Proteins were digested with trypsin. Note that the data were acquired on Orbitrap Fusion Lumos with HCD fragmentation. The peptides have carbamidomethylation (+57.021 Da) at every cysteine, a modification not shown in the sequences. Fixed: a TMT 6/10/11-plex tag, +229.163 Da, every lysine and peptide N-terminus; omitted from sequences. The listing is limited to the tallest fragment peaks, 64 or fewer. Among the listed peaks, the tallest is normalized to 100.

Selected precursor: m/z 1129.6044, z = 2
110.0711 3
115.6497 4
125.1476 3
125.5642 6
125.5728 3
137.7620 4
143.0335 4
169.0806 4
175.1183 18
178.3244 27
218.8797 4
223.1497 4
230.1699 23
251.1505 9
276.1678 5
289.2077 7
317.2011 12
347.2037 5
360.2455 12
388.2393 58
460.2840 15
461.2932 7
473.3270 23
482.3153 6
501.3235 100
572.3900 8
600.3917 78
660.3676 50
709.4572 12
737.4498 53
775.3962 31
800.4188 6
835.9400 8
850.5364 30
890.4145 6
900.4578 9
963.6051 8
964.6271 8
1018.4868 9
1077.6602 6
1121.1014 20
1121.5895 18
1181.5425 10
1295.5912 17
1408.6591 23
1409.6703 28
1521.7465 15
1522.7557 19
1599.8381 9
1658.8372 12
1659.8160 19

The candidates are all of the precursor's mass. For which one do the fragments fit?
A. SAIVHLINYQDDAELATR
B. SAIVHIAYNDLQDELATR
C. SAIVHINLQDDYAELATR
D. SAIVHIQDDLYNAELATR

Answer: A, SAIVHLINYQDDAELATR. b and y ions matched to peaks: 21 for A, 13 for B, 16 for C and 14 for D.

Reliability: almost certain, 99%
Assigned peaks:
m/z 501.3235: b3
m/z 600.3917: b4
m/z 388.2393: b2
m/z 737.4498: b5
m/z 660.3676: y6
m/z 775.3962: y7
m/z 850.5364: b6
m/z 1409.6703: y12 isotope
m/z 473.3270: a3
m/z 230.1699: whole tag
m/z 1408.6591: y12
m/z 1121.1014: p-NH3++
m/z 1522.7557: y13 isotope
m/z 175.1183: y1
m/z 1295.5912: y11
m/z 460.2840: y4
m/z 1521.7465: y13
m/z 317.2011: b1
m/z 360.2455: a2
m/z 709.4572: a5
m/z 1658.8372: y14
m/z 1181.5425: y10
m/z 1018.4868: y9
m/z 251.1505: internal HL
m/z 963.6051: b7
m/z 289.2077: a1
m/z 1077.6602: b8
m/z 890.4145: y8
m/z 347.2037: y3
m/z 276.1678: y2
m/z 110.0711: imm. H